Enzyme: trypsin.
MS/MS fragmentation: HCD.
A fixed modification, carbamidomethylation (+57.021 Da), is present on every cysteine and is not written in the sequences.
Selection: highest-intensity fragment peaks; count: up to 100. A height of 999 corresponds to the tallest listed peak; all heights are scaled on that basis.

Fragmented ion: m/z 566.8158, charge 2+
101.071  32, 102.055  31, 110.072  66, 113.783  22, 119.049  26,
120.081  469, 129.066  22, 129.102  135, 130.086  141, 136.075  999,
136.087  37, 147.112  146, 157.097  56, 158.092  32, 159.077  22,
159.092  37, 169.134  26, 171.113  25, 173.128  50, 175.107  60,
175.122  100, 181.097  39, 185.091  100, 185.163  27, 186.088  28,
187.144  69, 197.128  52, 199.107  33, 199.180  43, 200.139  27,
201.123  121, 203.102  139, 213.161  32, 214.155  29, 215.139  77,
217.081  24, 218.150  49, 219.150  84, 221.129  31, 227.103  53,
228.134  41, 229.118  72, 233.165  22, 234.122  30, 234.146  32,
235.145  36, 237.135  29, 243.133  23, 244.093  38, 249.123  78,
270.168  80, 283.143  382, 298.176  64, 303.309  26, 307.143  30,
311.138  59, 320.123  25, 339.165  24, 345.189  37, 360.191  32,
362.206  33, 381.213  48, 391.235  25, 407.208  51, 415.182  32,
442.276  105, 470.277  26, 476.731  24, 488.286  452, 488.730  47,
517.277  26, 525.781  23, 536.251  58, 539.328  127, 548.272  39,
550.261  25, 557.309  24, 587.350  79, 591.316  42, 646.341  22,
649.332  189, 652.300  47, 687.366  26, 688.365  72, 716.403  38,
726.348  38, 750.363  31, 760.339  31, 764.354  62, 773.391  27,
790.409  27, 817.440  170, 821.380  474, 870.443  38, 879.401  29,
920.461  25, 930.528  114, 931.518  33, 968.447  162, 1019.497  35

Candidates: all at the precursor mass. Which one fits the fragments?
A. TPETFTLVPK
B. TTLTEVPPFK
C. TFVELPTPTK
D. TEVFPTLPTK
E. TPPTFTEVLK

Best fit: B

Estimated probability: 0.99
Identified fragments:
imm F 120.081
y(4) 488.286
y(7) 817.440
y(1) 147.112
y(1)-NH3 130.086
b(2) 203.102
y(1)-H2O 129.102
y(8) 930.528
b(2)-H2O 185.091
y(5) 587.350
b(3)-H2O 298.176
a(2) 175.107
y(6) 716.403
imm E 102.055
y(4)-H2O 470.277
y(3) 391.235
Another precursor seems to contribute: YFGDIEMTR, 2+, precursor 566.26. Ions: b(2) 311.138, y(3) 407.208, y(4) 536.251, y(5) 649.332, y(6) 764.354, y(7) 821.380, y(8) 968.447